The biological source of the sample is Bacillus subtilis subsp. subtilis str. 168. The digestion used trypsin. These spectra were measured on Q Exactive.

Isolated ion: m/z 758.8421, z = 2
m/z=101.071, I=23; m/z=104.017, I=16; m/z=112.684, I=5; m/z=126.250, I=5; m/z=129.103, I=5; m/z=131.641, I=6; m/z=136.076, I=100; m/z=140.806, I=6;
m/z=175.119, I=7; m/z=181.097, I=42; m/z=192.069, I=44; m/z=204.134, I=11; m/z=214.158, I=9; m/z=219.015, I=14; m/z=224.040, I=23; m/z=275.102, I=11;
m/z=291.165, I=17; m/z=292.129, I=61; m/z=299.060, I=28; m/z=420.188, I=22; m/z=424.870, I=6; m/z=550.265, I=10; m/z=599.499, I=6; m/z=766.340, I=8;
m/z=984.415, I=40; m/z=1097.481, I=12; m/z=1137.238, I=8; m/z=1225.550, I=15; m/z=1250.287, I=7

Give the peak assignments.
101.071 imm Q, 129.103 y1-H2O+, 136.076 imm Y, 204.134 y2+, 275.102 b2-NH3+, 291.165 y3+, 292.129 b2+, 420.188 b3+, 550.265 y6+, 766.340 y8+, 984.415 y10+, 1225.550 y12+

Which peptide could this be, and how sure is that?
YQQISMTDGMASGK, firm

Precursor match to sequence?
Theoretical m/z = 758.8422, thus error = -0.1 ppm.